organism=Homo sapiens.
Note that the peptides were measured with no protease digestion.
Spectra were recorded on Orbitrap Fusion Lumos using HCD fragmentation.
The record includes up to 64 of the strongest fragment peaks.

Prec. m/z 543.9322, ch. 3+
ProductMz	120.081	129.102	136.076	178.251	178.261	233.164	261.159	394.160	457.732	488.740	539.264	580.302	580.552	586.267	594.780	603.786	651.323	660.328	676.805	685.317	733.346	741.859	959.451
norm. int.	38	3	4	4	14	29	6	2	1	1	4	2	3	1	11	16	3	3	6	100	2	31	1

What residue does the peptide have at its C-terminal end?
Tyrosine, i.e. Y.

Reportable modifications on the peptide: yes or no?
The answer is no.

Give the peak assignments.
| m/z | ion |
|---|---|
| 120.081 | F immonium |
| 136.076 | Y immonium |
| 233.164 | a2 |
| 261.159 | b2 |
| 394.160 | y3 |
| 457.732 | y7++ |
| 539.264 | y8++ |
| 594.780 | y9-H2O++ |
| 603.786 | y9++ |
| 676.805 | y10-NH3++ |
| 685.317 | y10++ |
| 733.346 | y11-NH3++ |
| 741.859 | y11++ |

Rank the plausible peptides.
FLYEYARRHPDY
Match confidence: high, 99%

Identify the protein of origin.
Albumin (ALB, P02768), residues 354 to 365.

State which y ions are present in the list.
y3, y7, y8, y9, y10 and y11.